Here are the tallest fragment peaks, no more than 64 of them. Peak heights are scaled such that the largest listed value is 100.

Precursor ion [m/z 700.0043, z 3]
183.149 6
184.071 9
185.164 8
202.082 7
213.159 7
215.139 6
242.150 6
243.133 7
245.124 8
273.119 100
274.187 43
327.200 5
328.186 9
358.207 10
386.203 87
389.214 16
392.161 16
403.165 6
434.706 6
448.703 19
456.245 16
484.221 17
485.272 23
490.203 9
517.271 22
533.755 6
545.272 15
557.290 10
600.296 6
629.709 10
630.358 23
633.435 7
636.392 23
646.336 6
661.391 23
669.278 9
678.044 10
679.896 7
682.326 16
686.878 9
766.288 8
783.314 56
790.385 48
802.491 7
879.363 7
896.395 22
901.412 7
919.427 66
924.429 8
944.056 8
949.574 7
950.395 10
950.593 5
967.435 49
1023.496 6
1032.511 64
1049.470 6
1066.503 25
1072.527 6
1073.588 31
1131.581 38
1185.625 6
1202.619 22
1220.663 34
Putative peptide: (+43.01)-HTWSNNLAVLEC(+57.02)LQDVR
Confidence: 99%
Mods: carbamylation on the N-terminus and carbamidomethylation on C12; Chemical formula: C89H140N28O29S; Theoretical neutral mass: 2097.0062 Da; Precursor error: -7.2 ppm; Bonds covered: 11 of 16; Source protein: Golgi apparatus protein 1 (GLG1, Q92896); Residues: 129-145; Order not shown by the fragments: H1-N5, V16-R17
Assignments: 184.071 [int SN-H2O], 185.164 [int VL-CO], 202.082 [int SN], 213.159 [int VL], 215.139 [int LE-CO], 242.150 [int LQ], 243.133 [int LE], 274.187 [y2], 389.214 [y3], 392.161 [b6 2+], 403.165 [int LEC(+57.02)], 448.703 [b7 2+], 456.245 [int LQDV], 484.221 [b8 2+], 517.271 [y4], 533.755 [b9 2+], 557.290 [y9-H2O 2+], 630.358 [y5], 669.278 [b5], 766.288 [b6-NH3], 783.314 [b6], 790.385 [y6], 879.363 [b7-NH3], 896.395 [b7], 901.412 [y7-H2O], 919.427 [y7], 967.435 [b8], 1032.511 [y8], 1049.470 [b9-NH3], 1066.503 [b9], 1131.581 [y9], 1202.619 [y10]

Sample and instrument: Source species: Homo sapiens. Sample details: strain: BT-474; material: cultured breast cancer cells; extract: full proteome, hydrophilic strong anion exchange fractionation; fraction: 12. Digestion protease: trypsin. Note that fragmentation was by HCD.